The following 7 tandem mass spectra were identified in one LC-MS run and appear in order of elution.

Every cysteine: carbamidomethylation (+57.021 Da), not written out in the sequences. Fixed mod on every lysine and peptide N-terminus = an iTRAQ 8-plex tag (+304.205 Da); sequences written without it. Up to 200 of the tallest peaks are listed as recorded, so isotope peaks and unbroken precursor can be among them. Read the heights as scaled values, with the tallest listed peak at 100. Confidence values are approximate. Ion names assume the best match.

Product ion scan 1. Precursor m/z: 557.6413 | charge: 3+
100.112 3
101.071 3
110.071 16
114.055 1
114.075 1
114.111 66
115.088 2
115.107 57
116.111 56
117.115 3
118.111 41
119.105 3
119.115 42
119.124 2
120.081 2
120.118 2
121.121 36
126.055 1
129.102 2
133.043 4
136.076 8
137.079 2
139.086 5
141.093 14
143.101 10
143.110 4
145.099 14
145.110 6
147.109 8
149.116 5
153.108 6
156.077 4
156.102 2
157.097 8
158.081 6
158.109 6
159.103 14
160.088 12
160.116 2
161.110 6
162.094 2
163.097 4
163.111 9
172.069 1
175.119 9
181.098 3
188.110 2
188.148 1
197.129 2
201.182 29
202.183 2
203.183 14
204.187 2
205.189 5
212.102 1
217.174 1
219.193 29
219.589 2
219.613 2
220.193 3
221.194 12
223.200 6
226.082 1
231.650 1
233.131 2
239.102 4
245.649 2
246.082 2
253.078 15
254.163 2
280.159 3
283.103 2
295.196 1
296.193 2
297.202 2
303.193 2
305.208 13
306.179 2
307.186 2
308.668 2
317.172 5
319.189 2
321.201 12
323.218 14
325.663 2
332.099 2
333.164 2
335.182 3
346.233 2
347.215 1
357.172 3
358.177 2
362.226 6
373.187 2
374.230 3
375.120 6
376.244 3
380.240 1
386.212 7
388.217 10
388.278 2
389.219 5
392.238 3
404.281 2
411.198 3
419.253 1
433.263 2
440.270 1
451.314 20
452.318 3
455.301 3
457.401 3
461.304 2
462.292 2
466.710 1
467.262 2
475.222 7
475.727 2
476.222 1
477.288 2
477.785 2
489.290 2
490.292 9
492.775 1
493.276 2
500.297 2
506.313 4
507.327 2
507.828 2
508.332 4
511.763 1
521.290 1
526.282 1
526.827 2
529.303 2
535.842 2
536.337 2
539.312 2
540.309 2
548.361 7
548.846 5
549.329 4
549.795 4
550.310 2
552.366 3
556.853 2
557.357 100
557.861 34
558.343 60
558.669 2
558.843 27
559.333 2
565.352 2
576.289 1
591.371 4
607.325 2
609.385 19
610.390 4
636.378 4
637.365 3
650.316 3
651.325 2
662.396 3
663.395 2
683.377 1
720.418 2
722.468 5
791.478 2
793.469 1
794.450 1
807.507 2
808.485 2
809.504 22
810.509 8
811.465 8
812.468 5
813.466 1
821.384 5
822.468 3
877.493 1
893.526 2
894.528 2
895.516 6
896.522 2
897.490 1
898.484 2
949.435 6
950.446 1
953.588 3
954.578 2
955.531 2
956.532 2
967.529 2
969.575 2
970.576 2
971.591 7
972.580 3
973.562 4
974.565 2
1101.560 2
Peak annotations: 101.071 Q immonium, 114.111 reporter ion, 115.107 reporter ion, 116.111 reporter ion, 117.115 reporter ion, 118.111 reporter ion, 119.105 reporter ion, 119.115 reporter ion, 120.118 reporter ion, 121.121 reporter ion, 133.043 C(cam) immonium, 296.193 y3-H2O++, 362.226 b1+, 451.314 y1+, 452.318 y1+ 13C, 462.292 a2+, 490.292 b2+, 552.366 y2+, 591.371 y3-H2O+, 609.385 y3+, 610.390 y3+ 13C, 650.316 b3+, 722.468 y4+, 821.384 b5+, 949.435 b6+, 950.446 b6+ 13C
Peptide candidates:
1. GQCGNQIGTK - probable
Cleavages seen: 8 of 9 | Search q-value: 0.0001 | Measured neutral mass: 1669.902 Da | Peptide ends: one end was not made by the enzyme | Stretches of unproven order: G4-N5

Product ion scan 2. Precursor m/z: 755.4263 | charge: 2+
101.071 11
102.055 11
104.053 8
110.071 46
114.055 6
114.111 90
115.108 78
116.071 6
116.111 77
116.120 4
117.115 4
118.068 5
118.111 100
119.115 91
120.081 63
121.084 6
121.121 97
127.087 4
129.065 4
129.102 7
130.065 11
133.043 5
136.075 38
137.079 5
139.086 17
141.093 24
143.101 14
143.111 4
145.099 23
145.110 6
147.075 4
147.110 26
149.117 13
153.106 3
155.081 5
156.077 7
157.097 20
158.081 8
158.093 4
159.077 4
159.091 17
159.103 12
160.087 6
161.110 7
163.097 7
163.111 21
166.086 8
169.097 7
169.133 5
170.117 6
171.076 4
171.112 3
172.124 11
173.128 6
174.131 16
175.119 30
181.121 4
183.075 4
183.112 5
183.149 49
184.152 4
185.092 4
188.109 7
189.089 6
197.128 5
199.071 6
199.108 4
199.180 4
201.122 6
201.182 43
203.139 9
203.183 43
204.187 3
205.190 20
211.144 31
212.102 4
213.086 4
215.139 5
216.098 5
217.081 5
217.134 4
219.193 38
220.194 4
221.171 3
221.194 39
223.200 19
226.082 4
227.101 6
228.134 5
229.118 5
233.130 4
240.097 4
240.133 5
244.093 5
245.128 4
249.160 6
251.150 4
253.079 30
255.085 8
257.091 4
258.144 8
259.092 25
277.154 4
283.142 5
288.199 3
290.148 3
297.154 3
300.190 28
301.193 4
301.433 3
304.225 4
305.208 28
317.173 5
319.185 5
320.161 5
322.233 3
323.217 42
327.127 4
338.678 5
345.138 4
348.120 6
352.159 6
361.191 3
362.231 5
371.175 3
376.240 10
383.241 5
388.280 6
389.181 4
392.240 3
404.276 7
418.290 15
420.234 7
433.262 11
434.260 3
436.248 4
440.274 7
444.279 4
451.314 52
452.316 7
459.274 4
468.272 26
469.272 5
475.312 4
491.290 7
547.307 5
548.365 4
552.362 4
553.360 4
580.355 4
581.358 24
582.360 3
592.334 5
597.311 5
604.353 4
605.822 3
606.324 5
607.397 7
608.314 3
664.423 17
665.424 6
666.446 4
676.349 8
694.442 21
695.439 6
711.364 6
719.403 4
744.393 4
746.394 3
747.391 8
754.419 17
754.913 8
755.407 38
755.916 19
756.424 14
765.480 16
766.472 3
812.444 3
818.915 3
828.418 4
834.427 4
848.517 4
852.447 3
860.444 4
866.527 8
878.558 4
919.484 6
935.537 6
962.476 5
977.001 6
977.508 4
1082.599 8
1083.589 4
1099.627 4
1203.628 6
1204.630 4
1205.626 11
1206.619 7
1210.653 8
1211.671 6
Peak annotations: 101.071 Q immonium, 102.055 E immonium, 114.111 reporter ion, 115.108 reporter ion, 116.111 reporter ion, 116.120 reporter ion, 117.115 reporter ion, 118.111 reporter ion, 119.115 reporter ion, 121.121 reporter ion, 136.075 Y immonium, 137.079 Y immonium 13C, 203.139 y2+, 300.190 y3+, 301.193 y3+ 13C, 468.272 b1+, 469.272 b1+ 13C, 581.358 b2+, 582.360 b2+ 13C, 666.446 a3+, 694.442 b3+, 695.439 b3+ 13C, 765.480 b4+, 848.517 b5-H2O+, 866.527 b5+, 1082.599 b7+, 1210.653 b8+
Peptide candidates:
1. YLIATSEQPIA - probable
Cleavages seen: 8 of 10 | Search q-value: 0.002 | Source protein: serine--tRNA ligase (C7M84_022485, A0A423U6I5) | Measured neutral mass: 1508.838 Da | Peptide ends: one end was not made by the enzyme | Stretches of unproven order: S6-E7, I10-A11

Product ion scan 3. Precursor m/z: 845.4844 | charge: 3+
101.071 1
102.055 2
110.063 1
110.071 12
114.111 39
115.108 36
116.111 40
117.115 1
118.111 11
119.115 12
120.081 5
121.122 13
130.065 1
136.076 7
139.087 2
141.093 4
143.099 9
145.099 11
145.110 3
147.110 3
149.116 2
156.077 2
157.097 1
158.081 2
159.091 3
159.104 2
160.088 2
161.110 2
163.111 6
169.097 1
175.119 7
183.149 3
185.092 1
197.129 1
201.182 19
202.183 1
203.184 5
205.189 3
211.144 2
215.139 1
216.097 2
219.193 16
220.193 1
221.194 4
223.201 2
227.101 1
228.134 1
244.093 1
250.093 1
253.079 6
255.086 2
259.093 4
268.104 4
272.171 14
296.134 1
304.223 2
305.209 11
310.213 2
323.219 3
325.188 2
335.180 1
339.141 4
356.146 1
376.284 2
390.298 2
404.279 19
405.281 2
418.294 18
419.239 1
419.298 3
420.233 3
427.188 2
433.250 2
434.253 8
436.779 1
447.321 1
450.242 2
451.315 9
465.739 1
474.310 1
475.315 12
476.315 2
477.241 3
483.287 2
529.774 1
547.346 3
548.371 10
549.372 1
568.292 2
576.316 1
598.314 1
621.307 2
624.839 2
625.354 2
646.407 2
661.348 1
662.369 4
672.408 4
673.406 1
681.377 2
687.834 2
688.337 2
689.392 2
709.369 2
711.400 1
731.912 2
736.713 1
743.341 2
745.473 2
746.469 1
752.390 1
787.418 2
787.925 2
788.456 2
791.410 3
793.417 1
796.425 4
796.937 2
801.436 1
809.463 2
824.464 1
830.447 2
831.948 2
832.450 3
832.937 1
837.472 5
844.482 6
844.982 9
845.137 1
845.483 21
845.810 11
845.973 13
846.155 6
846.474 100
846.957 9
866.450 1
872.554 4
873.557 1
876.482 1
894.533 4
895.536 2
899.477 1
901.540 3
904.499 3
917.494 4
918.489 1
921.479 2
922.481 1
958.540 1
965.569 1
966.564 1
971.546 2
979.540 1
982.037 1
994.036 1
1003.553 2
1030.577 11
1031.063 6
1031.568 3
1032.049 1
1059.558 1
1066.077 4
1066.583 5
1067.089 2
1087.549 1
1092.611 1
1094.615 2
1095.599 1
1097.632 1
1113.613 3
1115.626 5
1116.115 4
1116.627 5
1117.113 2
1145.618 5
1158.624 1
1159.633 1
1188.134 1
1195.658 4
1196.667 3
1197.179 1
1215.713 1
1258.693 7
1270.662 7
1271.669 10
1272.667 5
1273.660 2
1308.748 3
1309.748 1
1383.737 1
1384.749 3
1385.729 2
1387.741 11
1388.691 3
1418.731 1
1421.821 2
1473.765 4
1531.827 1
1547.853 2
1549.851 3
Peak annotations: 102.055 E immonium, 114.111 reporter ion, 115.108 reporter ion, 116.111 reporter ion, 117.115 reporter ion, 118.111 reporter ion, 119.115 reporter ion, 121.122 reporter ion, 310.213 PVL internal, 325.188 PLN internal, 356.146 PEE internal, 376.284 a1+, 404.279 b1+, 405.281 b1+ 13C, 436.779 y5++, 447.321 a2+, 451.315 y1+, 475.315 b2+, 476.315 b2+ 13C, 548.371 y2+, 549.372 y2+ 13C, 809.463 y12++, 830.447 b5+, 845.483 precursor+++, 845.810 precursor+++ 13C, 872.554 y5+, 873.557 y5+ 13C, 899.477 b6-H2O+, 917.494 b6+, 918.489 b6+ 13C, 982.037 y15++, 1030.577 y16++, 1066.077 y17++, 1066.583 y17++ 13C, 1067.089 y17++ 13C2, 1094.615 y7+, 1095.599 b8-H2O+, 1113.613 b8+, 1195.658 y8+, 1196.667 y8+ 13C, 1308.748 y9+, 1309.748 y9+ 13C, 1421.821 y10+
Peptide candidates:
1. VAPEESPVLLTEAPLNPK plus a sodium ion in place of a proton (+21.982 Da), site not determined - probable
Measured neutral mass: 2533.431 Da

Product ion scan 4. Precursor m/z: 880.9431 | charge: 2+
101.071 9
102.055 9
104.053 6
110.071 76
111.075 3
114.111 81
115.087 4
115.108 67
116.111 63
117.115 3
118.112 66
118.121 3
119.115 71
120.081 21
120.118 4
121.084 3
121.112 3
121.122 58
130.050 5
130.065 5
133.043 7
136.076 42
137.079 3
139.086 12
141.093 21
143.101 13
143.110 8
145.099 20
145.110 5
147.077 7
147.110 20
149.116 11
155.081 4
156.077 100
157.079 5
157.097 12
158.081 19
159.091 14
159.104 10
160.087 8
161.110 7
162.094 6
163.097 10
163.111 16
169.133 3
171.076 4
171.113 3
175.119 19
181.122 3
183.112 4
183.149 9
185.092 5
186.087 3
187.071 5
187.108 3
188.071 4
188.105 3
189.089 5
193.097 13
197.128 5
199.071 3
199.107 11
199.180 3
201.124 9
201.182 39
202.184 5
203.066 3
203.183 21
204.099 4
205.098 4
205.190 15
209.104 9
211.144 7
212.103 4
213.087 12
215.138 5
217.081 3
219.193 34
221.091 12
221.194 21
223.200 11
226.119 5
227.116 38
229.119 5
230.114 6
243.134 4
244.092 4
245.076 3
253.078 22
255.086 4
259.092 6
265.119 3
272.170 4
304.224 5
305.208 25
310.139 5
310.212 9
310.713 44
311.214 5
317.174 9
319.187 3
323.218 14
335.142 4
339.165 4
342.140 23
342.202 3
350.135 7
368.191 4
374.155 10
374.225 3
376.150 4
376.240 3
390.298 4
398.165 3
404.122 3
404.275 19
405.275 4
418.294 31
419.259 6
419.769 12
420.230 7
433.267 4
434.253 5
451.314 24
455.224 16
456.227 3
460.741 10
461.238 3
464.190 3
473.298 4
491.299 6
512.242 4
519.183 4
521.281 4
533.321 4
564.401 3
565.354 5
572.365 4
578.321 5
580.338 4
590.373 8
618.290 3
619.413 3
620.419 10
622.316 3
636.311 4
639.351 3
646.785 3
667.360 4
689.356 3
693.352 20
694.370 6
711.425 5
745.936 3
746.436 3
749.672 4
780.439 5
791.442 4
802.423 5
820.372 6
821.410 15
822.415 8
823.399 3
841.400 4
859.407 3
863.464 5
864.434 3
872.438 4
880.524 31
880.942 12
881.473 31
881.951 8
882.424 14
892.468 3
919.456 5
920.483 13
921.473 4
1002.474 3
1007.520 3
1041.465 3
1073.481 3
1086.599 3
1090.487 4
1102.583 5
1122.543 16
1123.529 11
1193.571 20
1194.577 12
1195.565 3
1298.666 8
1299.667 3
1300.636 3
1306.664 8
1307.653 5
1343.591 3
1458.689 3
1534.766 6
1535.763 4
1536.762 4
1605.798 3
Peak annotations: 101.071 Q immonium, 110.071 H immonium, 111.075 H immonium 13C, 114.111 reporter ion, 115.108 reporter ion, 116.111 reporter ion, 117.115 reporter ion, 118.112 reporter ion, 118.121 reporter ion, 119.115 reporter ion, 120.118 reporter ion, 121.112 reporter ion, 121.122 reporter ion, 133.043 C(cam) immonium, 156.077 y1+, 157.079 y1+ 13C, 209.104 y2-H2O+, 227.116 y2+, 342.140 y3+, 342.202 ILD internal, 390.298 a1+, 404.122 CDQ internal, 418.294 b1+, 455.224 y4+, 456.227 y4+ 13C, 578.321 b2+, 639.351 y6+, 693.352 b3+, 821.410 b4+, 822.415 b4+ 13C, 823.399 y8-H2O+, 841.400 y8+, 872.438 precursor-NH3++, 880.942 precursor++, 920.483 b5+, 1007.520 b6+, 1122.543 b7+, 1193.571 b8+, 1194.577 b8+ 13C, 1306.664 b9+, 1343.591 y12+, 1534.766 b11+, 1535.763 b11+ 13C, 1536.762 b11+ 13C2, 1605.798 b12+
Peptide candidates:
1. ICDQVSDAILDAH - confident
Cleavages seen: 12 of 12 | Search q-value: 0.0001 | Source protein: S-adenosylmethionine synthase (C7M84_003584, A0A3R7MAV7) | Measured neutral mass: 1759.872 Da | Peptide ends: one end was not made by the enzyme | Stretches of unproven order: none

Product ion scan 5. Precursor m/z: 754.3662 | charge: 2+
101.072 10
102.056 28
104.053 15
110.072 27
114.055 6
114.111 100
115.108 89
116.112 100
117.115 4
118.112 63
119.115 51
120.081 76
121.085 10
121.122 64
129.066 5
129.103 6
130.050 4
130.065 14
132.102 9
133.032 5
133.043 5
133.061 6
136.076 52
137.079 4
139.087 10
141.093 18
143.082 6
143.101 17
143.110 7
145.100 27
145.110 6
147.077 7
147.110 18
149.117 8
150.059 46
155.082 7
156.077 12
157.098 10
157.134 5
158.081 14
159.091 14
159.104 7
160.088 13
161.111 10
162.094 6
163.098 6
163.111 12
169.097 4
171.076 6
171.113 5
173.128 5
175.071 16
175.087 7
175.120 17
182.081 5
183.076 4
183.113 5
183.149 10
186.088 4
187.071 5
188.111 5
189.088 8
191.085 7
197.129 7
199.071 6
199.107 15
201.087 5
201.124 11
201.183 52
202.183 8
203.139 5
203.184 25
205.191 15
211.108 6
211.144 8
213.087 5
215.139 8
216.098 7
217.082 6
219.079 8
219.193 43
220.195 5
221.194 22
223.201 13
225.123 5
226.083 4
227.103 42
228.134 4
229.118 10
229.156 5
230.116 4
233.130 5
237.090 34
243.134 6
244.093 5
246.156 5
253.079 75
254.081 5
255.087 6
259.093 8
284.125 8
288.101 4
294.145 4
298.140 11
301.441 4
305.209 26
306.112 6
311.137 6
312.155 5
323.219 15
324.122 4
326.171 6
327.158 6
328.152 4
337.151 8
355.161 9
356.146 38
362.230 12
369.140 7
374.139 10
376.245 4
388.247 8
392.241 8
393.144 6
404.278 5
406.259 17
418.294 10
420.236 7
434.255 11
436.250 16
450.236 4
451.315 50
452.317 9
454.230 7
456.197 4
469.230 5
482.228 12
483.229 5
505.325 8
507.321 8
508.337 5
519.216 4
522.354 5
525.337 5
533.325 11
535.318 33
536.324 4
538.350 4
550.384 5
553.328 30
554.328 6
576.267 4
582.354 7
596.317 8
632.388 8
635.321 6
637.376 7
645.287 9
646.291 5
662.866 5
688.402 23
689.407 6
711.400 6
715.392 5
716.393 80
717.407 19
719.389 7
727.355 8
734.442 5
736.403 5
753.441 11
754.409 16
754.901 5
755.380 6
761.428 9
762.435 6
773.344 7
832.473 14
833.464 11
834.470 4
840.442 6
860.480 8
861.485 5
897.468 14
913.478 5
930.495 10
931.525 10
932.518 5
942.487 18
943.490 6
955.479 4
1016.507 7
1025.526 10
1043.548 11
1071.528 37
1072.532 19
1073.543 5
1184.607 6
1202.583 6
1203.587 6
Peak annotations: 102.056 E immonium, 104.053 M immonium, 114.111 reporter ion, 115.108 reporter ion, 116.112 reporter ion, 117.115 reporter ion, 118.112 reporter ion, 119.115 reporter ion, 121.122 reporter ion, 136.076 Y immonium, 137.079 Y immonium 13C, 150.059 y1+, 219.079 y2-H2O+, 237.090 y2+, 306.112 y3-H2O+, 324.122 y3+, 356.146 PEE internal, 406.259 b1+, 469.230 PEEI internal, 525.337 a2+, 535.318 b2-H2O+, 536.324 b2-H2O+ 13C, 553.328 b2+, 554.328 b2+ 13C, 688.402 a3+, 689.407 a3+ 13C, 716.393 b3+, 942.487 b5+, 943.490 b5+ 13C, 1071.528 b6+, 1072.532 b6+ 13C, 1073.543 b6+ 13C2, 1184.607 b7+
Peptide candidates:
1. TFYPEEISSM - confident
Cleavages seen: 8 of 9 | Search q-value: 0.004 | Measured neutral mass: 1506.718 Da | Peptide ends: one end was not made by the enzyme | Stretches of unproven order: P4-E5

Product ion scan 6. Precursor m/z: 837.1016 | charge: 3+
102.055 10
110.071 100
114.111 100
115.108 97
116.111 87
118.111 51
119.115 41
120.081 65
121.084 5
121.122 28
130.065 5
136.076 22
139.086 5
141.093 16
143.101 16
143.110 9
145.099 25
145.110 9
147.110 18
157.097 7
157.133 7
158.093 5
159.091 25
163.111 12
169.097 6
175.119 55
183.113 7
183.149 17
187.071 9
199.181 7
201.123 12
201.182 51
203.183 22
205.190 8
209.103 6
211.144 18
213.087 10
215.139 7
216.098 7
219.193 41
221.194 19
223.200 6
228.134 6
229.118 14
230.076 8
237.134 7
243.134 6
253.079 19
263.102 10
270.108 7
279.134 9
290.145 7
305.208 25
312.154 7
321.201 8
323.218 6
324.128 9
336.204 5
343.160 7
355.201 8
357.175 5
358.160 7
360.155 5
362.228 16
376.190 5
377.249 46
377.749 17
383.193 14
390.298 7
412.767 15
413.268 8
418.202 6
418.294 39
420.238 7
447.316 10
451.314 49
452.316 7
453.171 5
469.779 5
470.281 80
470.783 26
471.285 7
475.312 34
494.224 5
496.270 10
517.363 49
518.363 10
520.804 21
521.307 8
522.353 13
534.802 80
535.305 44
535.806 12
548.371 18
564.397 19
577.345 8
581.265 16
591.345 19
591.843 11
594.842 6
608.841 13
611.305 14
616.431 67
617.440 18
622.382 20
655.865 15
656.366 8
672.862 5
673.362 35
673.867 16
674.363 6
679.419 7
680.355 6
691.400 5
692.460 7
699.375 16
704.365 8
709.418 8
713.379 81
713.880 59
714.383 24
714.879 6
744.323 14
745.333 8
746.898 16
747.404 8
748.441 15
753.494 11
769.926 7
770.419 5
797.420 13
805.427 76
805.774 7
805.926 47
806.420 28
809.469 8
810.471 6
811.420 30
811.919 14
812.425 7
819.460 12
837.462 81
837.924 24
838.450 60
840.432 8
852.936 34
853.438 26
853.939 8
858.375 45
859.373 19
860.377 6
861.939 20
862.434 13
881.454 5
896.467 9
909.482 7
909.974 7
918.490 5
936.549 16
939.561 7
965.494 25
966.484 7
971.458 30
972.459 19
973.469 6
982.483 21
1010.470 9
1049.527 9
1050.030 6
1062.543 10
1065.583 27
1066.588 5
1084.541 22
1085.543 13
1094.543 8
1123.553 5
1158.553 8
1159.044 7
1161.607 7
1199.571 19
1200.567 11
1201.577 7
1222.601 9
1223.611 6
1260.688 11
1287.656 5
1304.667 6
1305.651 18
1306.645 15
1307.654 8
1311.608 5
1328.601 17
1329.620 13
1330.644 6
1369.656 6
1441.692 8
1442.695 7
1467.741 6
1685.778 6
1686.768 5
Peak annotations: 102.055 E immonium, 110.071 H immonium, 114.111 reporter ion, 115.108 reporter ion, 116.111 reporter ion, 118.111 reporter ion, 119.115 reporter ion, 121.122 reporter ion, 136.076 Y immonium, 158.093 y1-NH3+, 175.119 y1+, 187.071 AD internal, 201.123 DL-CO internal, 209.103 HA internal, 215.139 EL-CO internal, 228.134 IN internal, 229.118 DL internal, 237.134 VH internal, 243.134 EL internal, 290.145 y2+, 324.128 HAD internal, 336.204 VVH internal, 358.160 DEL internal, 377.249 b4++, 377.749 b4++ 13C, 390.298 a1+, 412.767 b5++, 413.268 b5++ 13C, 418.202 y3+, 418.294 b1+, 453.171 HADE internal, 470.281 b6++, 470.783 b6++ 13C, 471.285 b6++ 13C2, 517.363 b2+, 518.363 b2+ 13C, 534.802 b7++, 535.305 b7++ 13C, 535.806 b7++ 13C2, 581.265 y4+, 591.345 b8++, 591.843 b8++ 13C, 616.431 b3+, 617.440 b3+ 13C, 655.865 b9++, 656.366 b9++ 13C, 704.365 b10-H2O++, 713.379 b10++, 713.880 b10++ 13C, 714.383 b10++ 13C2, 714.879 b10++ 13C3, 744.323 y5+, 745.333 y5+ 13C, 753.494 b4+, 769.926 b11++, 858.375 y6+, 859.373 y6+ 13C, 860.377 y6+ 13C2, 939.561 b6+, 971.458 y7+, 972.459 y7+ 13C, 973.469 y7+ 13C2, 1084.541 y8+, 1085.543 y8+ 13C, 1199.571 y9+, 1200.567 y9+ 13C, 1201.577 y9+ 13C2, 1328.601 y10+, 1441.692 y11+, 1442.695 y11+ 13C, 1685.778 y13+, 1686.768 y13+ 13C
Peptide candidates:
1. IVVHADELEDLINYYQDR - confident
Cleavages seen: 17 of 17 | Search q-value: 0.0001 | Measured neutral mass: 2508.283 Da | Peptide ends: one end was not made by the enzyme | Stretches of unproven order: none

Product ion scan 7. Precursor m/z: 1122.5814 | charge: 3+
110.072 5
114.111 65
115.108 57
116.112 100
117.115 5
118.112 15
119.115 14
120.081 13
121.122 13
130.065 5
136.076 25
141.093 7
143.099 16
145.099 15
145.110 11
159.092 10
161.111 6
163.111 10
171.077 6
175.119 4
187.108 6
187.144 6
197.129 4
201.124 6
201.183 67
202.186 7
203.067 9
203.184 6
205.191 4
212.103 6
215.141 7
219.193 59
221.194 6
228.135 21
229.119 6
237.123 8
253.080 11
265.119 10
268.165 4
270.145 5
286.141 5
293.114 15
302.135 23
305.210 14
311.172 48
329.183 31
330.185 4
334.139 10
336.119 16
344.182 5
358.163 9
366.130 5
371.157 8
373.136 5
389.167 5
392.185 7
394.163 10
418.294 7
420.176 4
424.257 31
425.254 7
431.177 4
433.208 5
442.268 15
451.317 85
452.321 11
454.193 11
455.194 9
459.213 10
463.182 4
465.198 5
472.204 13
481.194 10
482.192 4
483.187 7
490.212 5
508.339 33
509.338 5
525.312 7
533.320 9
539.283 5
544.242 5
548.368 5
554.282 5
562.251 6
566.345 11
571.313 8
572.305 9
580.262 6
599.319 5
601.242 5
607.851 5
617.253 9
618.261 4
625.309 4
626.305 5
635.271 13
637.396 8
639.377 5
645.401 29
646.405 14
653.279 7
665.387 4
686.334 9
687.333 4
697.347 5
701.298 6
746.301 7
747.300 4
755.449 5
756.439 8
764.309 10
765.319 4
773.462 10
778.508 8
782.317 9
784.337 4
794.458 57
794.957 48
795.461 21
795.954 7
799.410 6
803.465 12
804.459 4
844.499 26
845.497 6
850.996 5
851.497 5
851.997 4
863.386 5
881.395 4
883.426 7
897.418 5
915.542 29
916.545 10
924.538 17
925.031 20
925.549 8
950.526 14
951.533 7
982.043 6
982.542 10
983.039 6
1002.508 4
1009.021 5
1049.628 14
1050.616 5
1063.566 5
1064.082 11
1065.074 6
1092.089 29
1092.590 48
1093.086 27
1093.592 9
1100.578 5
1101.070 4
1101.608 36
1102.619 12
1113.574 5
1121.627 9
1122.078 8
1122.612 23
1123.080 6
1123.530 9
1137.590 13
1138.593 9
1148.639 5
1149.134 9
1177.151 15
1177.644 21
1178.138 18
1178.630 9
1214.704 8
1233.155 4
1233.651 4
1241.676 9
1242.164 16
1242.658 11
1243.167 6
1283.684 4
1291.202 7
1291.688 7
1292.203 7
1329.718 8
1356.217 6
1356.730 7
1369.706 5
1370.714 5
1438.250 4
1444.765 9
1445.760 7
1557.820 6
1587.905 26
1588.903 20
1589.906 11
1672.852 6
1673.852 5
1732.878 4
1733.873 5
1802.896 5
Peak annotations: 114.111 reporter ion, 115.108 reporter ion, 116.112 reporter ion, 117.115 reporter ion, 118.112 reporter ion, 119.115 reporter ion, 121.122 reporter ion, 136.076 Y immonium, 228.135 GIG internal, 286.141 VEG internal, 311.172 PNV internal, 336.119 GYD internal, 358.163 EVE internal, 392.185 YEV internal, 394.163 TYE internal, 424.257 IPNV internal, 451.317 y1+, 452.321 y1+ 13C, 483.187 GYDF internal, 525.312 y6++, 539.283 PNVLD internal, 566.345 y2+, 639.377 y8++, 778.508 y4+, 794.458 y11++, 794.957 y11++ 13C, 795.461 y11++ 13C2, 850.996 y12++, 851.497 y12++ 13C, 851.997 y12++ 13C2, 915.542 y13-H2O++, 924.538 y13++, 925.031 y13++ 13C, 982.043 y14++, 982.542 y14++ 13C, 983.039 y14++ 13C2, 1049.628 y6+, 1063.566 y15++, 1092.089 y16++, 1092.590 y16++ 13C, 1093.086 y16++ 13C2, 1093.592 y16++ 13C3, 1148.639 y17++, 1149.134 y17++ 13C, 1177.151 y18++, 1177.644 y18++ 13C, 1178.138 y18++ 13C2, 1178.630 y18++ 13C3, 1233.155 y19-NH3++, 1233.651 y19-NH3++ 13C, 1241.676 y19++, 1291.202 y20++, 1587.905 y11+, 1588.903 y11+ 13C, 1589.906 y11+ 13C2
Peptide candidates:
1. STYEVEGIGYDFIPNVLDRDLVDK - probable
Cleavages seen: 15 of 23 | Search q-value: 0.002 | Source protein: Cystathionine beta-synthase (C7M84_021871, A0A3R7PF73) | Measured neutral mass: 3364.722 Da | Peptide ends: one end was not made by the enzyme | Stretches of unproven order: S1-E4, P14-V16, L17-D18, R19-D20, L21-V22

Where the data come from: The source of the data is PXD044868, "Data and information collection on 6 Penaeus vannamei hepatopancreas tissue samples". Sample: Penaeus vannamei. Sample conditions: material: hepatopancreas; treatment: white spot syndrome virus infection; time: 12 h post infection. The protease used was trypsin. The peptides were measured on Q Exactive HF.